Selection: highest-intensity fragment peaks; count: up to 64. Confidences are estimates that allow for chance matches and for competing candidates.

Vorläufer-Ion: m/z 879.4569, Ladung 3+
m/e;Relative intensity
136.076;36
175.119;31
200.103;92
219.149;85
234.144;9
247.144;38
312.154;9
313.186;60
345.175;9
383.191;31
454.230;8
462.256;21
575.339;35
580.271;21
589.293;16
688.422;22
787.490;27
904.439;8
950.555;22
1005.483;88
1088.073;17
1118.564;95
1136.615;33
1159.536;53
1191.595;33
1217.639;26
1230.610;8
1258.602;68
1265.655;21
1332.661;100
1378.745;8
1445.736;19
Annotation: 234.14 -> y2, 462.26 -> y4, 575.34 -> y5, 688.42 -> y6, 787.49 -> y7, 950.56 -> y8, 1136.62 -> y10, 1265.66 -> y11, 1378.75 -> y12, 247.14 -> b2, 1159.54 -> b10, 580.27 -> b10^2+, 1258.60 -> b11, 345.18 -> y3-H2O, 219.15 -> a2, 1230.61 -> a11, 136.08 -> imm(Y)
Proposed sequence: FVTDPDRQEAVLEDAYVLLVESK
Posterior probability: 0.99
Molecular formula: C118H186N28O40
Calculated monoisotopic mass: 2635.3381 Da
Precursor mass error: +4.1 ppm
Share of listed intensity explained: 45%
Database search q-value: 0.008
Residues whose order the peaks leave open: F1-V2, T3-A10, D14-A15, V20-E21, S22-K23

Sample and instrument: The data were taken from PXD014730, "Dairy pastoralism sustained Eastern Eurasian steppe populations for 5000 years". Recorded for this sample: organism: Homo sapiens (ancient); material: dental calculus; extract: demineralized, SP3 protein extraction. Enzyme: trypsin. Tandem mass spectra were obtained on Q Exactive.